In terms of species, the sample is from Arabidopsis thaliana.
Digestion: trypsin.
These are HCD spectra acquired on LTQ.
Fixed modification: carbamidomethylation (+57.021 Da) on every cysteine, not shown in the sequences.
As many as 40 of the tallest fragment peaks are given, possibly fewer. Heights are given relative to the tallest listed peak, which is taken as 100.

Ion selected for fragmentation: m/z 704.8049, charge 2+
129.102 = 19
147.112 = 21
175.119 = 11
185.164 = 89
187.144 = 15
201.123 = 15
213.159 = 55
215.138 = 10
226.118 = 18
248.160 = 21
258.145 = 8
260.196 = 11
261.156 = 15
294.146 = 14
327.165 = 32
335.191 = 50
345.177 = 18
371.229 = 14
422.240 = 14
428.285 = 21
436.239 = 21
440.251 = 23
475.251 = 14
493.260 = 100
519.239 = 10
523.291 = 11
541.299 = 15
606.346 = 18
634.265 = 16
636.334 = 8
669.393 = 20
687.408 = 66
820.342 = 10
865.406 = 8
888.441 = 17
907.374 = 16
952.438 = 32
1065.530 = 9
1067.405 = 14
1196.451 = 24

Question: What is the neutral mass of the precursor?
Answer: 1407.595 Da, calculated as (m/z − 1.00728) × 2.

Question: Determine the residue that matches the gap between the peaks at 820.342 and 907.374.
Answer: A gap of 87.032 fits serine (S), residue mass 87.032.

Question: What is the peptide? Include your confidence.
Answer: IVECSWDQDEK
Reliability: high

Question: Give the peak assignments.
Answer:
147.112 y1
519.239 y4
634.265 y5
820.342 y6
907.374 y7
1067.405 y8
1196.451 y9
213.159 b2
129.102 y1-18
258.145 y2-18
185.164 a2
Probable co-eluting peptide: GSVTISNDGATIM[Oxidation]K, 2+, precursor 705.35. Ions: y2 294.146, b4 345.177, y6 636.334, y8 865.406, y9 952.438